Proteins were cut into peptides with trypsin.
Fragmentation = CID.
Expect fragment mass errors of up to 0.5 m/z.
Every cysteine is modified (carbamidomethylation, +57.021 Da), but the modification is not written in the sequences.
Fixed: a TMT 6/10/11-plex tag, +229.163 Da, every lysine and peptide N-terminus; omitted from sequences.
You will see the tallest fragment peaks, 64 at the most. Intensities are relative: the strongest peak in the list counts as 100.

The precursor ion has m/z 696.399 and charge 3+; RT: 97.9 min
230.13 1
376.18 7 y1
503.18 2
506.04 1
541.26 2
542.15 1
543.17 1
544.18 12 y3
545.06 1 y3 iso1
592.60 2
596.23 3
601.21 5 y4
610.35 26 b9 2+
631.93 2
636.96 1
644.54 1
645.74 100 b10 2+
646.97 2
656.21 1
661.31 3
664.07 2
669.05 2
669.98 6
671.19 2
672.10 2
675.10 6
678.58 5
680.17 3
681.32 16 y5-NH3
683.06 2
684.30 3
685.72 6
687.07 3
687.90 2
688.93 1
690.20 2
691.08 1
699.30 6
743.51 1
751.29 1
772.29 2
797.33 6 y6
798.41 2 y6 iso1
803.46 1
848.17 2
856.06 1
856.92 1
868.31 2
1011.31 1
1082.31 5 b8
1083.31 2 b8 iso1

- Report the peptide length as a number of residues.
  It contains 16 residues.

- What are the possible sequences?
  GVFPAFYAHAVPGPAK
Match confidence: almost certain, 99%

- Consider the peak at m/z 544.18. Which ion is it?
  The peak at m/z 544.18 belongs to y3, i.e. the last 3 residues (PAK), charge 1+.